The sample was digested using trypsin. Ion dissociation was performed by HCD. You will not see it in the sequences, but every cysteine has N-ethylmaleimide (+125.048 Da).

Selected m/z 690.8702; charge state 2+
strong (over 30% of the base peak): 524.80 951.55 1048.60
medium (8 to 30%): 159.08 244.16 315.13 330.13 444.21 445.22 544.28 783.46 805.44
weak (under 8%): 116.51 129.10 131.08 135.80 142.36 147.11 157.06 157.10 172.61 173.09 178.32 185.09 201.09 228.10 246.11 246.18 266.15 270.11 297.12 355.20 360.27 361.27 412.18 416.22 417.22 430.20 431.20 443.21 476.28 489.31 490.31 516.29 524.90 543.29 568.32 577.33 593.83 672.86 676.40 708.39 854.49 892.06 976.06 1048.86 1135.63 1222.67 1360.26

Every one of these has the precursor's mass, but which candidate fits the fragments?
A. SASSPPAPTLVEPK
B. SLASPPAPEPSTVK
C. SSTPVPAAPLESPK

A

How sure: 0.99
Ion assignments:
147.11	y1
244.16	y2
783.46	y7
854.49	y8
951.55	y9
476.28	y9^2+
1048.60	y10
524.80	y10^2+
1135.63	y11
568.32	y11^2+
1222.67	y12
159.08	b2
246.11	b3
430.20	b5
129.10	y1-18
355.20	y3-18
516.29	y10-17^2+
228.10	b3-18
315.13	b4-18
412.18	b5-18
131.08	a2
157.10	internal-SP-28
185.09	internal-SP
266.15	internal-PPA
577.33	internal-PPAPTL